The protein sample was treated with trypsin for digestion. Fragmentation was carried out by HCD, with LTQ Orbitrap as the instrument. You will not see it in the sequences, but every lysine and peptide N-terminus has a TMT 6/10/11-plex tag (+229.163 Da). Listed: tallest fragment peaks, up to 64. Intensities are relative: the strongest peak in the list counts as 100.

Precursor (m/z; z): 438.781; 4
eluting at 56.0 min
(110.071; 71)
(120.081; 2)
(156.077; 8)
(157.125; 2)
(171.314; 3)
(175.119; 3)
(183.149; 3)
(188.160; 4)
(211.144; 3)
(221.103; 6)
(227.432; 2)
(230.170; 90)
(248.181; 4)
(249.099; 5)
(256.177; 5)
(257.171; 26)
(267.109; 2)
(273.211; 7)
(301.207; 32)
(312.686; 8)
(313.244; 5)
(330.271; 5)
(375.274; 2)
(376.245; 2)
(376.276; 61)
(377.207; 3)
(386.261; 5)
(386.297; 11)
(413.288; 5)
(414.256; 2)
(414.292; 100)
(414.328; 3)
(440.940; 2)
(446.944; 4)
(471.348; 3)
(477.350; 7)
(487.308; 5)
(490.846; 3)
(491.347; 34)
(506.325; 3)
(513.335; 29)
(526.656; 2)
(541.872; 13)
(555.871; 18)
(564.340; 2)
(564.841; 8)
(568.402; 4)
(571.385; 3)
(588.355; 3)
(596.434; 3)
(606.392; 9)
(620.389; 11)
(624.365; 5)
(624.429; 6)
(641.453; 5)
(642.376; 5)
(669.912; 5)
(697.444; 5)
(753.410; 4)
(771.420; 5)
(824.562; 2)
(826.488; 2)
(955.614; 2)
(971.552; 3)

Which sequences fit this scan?
ALPLKEEHK
P(correct): 99%

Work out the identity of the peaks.
  376.28 y1
  513.34 y2
  257.17 y2++
  642.38 y3
  771.42 y4
  564.84 y5++
  669.91 y7++
  446.94 y7+++
  301.21 b1
  414.29 b2
  624.43 b4
  491.35 b5++
  555.87 b6++
  620.39 b7++
  624.37 y3-H2O
  312.69 y3-H2O++
  753.41 y4-H2O
  377.21 y4-H2O++
  273.21 a1
  386.30 a2
  596.43 a4
  183.15 int LP-CO
  211.14 int LP
  249.10 int EH-H2O
  267.11 int EH
  471.35 int LK
  487.31 int KE
  568.40 int PLK
  697.44 int PLKE
  826.49 int PLKEE
  110.07 imm H
  230.17 intact tag

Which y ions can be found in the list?
y1, y2, y3, y4, y5 and y7.

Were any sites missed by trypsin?
Uncut after K5; total 1.

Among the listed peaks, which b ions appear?
b1, b2, b4, b5, b6 and b7.

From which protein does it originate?
Serine/threonine-protein phosphatase 2A 56 kDa regulatory subunit delta isoform (PPP2R5D, Q14738), residues 312 to 320; number of other genes with the same peptide: 1.